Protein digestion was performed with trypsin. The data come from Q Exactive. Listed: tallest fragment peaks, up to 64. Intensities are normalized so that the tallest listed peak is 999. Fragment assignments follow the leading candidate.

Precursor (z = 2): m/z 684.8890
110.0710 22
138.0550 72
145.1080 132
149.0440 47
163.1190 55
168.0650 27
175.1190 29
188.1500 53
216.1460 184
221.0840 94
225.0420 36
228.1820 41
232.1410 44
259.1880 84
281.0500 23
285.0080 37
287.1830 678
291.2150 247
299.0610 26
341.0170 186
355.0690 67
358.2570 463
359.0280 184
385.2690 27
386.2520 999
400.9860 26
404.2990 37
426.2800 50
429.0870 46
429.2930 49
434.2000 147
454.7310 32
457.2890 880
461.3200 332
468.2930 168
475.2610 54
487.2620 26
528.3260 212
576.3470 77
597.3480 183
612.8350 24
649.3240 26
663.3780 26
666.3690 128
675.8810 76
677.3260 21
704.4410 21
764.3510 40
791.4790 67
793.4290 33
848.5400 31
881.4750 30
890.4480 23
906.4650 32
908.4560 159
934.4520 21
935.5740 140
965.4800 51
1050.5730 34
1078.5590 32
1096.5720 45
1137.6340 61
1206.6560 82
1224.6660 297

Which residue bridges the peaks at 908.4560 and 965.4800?
The observed gap, 57.0240, agrees with the residue mass of glycine (G), 57.0215.

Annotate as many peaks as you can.
y1 +K(itraq4)	291.2150
y2 +L	404.2990
y3 +G	461.3200
y4 +N(deam)	576.3470
y5 +K(itraq4)	848.5400
y6 +S	935.5740
y6++	468.2930
y8 +SD	1137.6340
b1 +(itraq4)-S	232.1410
b3 +SD	434.2000
b5 +SK(itraq4)	793.4290
b6 +N(deam)	908.4560
b6++	454.7310
b7 +G	965.4800
b8 +L	1078.5590
b6-H2O	890.4480
a8	1050.5730
precursor-H2O++	675.8810
internal DSK(itraq4)	475.2610
intact tag	145.1080

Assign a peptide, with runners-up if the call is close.
(itraq4)-SSDSK(itraq4)N(deam)GLK(itraq4)
Certainty: 99%
Alternative assignments: none

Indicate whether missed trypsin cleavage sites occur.
1 (after K5).

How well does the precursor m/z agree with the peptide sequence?
The deviation from the calculated m/z of 684.8884 is +0.9 ppm.